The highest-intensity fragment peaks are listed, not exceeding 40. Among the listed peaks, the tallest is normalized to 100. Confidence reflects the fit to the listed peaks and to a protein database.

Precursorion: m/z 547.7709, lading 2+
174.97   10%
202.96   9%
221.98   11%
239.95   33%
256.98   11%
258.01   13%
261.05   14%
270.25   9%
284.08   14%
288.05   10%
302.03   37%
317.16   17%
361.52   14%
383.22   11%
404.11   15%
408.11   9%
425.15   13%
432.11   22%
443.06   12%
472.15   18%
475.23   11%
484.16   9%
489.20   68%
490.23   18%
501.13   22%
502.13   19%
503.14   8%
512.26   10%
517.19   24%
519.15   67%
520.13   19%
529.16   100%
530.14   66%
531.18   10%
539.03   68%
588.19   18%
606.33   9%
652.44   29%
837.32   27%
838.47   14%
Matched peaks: y2+ +NK = 261.05 | y4+ +PM = 489.20 | y5+ +Y = 652.44 | y7+ +GQ = 837.32 | b2+ +EK = 258.01 | b4+ +GQ = 443.06 | b5+ +Y = 606.33 | y4-NH3+ = 472.15 | b2-H2O+ = 239.95 | b4-H2O+ = 425.15 | b5-H2O+ = 588.19 | p-H2O++ = 539.03 | y4+ 13C = 490.23 | y7+ 13C = 838.47
Proposed peptide: EKGQYPMNK
Match confidence: 0.99
Could also be: none
Modified residues: none
Chemical formula: C47H75N13O15S
Matched intensity: 39%
Bonds covered: 4 of 8
Protein: 2',3'-cyclic-nucleotide 2'-phosphodiesterase/3'-nucleotidase (cpdB, P08331)
Order taken from the database: E1-K2, G3-Q4, P6-M7, N8-K9

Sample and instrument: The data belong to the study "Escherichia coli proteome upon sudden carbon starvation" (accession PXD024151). Sample: Escherichia coli. Conditions of this sample: material: cells. Enzyme used for proteolysis: trypsin. The spectra come from LTQ Orbitrap Elite, and fragmentation was by CID. Low-resolution MS/MS; allow 0.5 m/z on fragment masses.